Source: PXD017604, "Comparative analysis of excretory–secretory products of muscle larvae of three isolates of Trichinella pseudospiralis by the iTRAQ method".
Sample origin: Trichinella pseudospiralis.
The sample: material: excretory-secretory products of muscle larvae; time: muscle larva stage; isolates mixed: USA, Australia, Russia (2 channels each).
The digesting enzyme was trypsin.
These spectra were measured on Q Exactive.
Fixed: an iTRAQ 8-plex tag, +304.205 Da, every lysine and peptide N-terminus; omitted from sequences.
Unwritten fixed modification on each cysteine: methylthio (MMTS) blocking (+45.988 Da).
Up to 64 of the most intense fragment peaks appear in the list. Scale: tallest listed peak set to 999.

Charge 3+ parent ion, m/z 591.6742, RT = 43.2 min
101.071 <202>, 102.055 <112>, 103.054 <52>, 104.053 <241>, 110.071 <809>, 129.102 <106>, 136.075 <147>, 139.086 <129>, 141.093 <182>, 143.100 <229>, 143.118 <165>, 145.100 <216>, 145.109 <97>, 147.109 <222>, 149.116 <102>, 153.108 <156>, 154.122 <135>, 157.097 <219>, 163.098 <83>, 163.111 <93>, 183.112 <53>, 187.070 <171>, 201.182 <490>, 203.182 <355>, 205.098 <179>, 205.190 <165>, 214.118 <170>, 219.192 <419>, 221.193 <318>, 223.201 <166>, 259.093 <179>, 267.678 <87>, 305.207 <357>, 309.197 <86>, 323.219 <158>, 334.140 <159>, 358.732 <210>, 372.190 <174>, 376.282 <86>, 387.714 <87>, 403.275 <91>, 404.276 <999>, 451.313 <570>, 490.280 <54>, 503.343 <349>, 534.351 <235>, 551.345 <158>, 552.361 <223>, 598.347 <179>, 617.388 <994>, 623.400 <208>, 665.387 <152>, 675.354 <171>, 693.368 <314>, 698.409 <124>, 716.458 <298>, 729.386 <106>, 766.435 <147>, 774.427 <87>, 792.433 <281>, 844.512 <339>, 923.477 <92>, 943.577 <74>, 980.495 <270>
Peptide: VVNVQVTMM[+15.9949]K
Confidence in the match: very likely
Next best: -
Modifications: oxidation on M9
Formula: C63[13C]14H137N19[15N]2O21S2
Bond coverage: 9 of 9
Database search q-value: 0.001
Stretches of unproven order: none
Matched peaks:
101.07: imm(Q)
104.05: imm(M)
305.21: tag ion
376.28: a1
404.28: b1
451.31: y1
503.34: b2
534.35: y2-CH4SO
598.35: y2
617.39: b3
665.39: y3-CH4SO
716.46: b4
729.39: y3
766.44: y4-CH4SO
844.51: b5
943.58: b6